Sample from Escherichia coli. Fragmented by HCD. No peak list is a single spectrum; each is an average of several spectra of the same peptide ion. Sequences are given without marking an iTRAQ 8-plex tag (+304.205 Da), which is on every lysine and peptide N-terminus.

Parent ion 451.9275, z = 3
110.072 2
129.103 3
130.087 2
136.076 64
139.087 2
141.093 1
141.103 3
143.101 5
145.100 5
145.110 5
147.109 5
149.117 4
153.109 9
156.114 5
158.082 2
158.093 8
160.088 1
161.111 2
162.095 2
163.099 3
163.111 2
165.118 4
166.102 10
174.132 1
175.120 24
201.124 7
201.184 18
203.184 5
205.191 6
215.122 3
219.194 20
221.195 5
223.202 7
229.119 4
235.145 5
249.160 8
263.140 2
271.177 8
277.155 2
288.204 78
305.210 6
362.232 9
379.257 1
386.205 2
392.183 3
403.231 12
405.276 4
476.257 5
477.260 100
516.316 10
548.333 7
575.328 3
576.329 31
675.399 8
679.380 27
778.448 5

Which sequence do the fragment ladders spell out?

Neutral mass 1352.761 Da (precursor m/z 451.9275, 3+).

y ladder from the C-terminus, baseline water + proton = 19.018:
y1 175.120: +156.102 = R
y2 288.204: +113.084 = L/I
y3 403.231: +115.027 = D
y4 516.316: +113.085 = L/I
y5 679.380: +163.064 = Y
y6 778.448: +99.068 = V
Whole peptide (MH+) minus the last y ion: 575.32 = a gap that could be D + R, after taking off the terminal +304.21

b ions in order from the N-terminus, measured from a proton (1.007):
b1 362.232: +361.225 = G with the terminal +304.21
b2 477.260: +115.028 = D
b3 576.329: +99.069 = V
b4 675.399: +99.070 = V

The match is the peptide GDVVYLDLR. Its calculated mass is 1352.761 Da. These steps cannot tell L from I.

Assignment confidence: high, 99%
Annotated peaks:
ion	m/z
imm(Y)	136.08
y1-NH3	158.09
y1	175.12
LD-CO internal	201.12
LD internal	229.12
VY-CO internal	235.15
YL-CO internal	249.16
VY internal	263.14
y2-NH3	271.18
YL internal	277.16
y2	288.20
cleaved tag	305.21
b1	362.23
y3-NH3	386.21
YLD internal	392.18
y3	403.23
b2	477.26
y4	516.32
a3	548.33
b3	576.33
b4	675.40
y5	679.38
y6	778.45